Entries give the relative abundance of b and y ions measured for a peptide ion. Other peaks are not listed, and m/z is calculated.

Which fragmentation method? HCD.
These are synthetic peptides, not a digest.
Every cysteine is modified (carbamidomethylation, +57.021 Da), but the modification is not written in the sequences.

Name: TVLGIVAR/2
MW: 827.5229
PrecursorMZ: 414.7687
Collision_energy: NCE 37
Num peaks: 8
175.119 290 y1
201.123 310 b2
246.156 80 y2
345.224 100 y3
458.309 80 y4
515.330 619 y5
628.414 999 y6
727.482 10 y7

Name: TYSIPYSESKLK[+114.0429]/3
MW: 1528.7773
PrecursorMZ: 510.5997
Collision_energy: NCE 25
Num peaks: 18
261.156 50 y1
265.118 180 b2
352.150 80 b3
374.240 40 y2
403.224 40 y6^2+
465.234 50 b4
502.335 20 y3
533.282 999 y8^2+
562.287 70 b5
589.367 160 y4
589.824 40 y9^2+
633.340 30 y10^2+
714.872 10 y11^2+
718.409 100 y5
725.350 20 b6
805.441 260 y6
968.505 60 y7
1065.557 120 y8

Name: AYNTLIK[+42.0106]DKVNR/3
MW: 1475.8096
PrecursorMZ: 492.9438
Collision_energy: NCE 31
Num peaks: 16
175.119 100 y1
235.108 270 b2
289.162 110 y2
349.151 50 b3
388.230 130 y3
401.233 310 y6^2+
457.775 529 y7^2+
514.317 420 y8^2+
516.325 310 y4
564.840 539 y9^2+
621.862 999 y10^2+
631.352 420 y5
703.394 100 y11^2+
801.458 799 y6
914.542 549 y7
1027.626 240 y8

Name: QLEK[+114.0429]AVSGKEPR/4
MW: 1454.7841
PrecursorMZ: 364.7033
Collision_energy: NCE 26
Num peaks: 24
136.589 10 y2^2+
175.119 40 y1
225.126 120 y6^3+
242.150 20 b2
258.149 40 y7^3+
265.158 60 y4^2+
272.172 609 y2
293.669 140 y5^2+
337.185 999 y6^2+
362.540 50 y9^3+
371.193 30 b3
386.719 480 y7^2+
401.214 170 y3
405.554 20 y10^3+
422.238 549 y8^2+
443.249 60 y11^3+
464.248 20 b8^2+
529.309 50 y4
543.307 30 y9^2+
586.331 160 y5
607.828 30 y10^2+
673.363 340 y6
772.431 30 y7
843.468 20 y8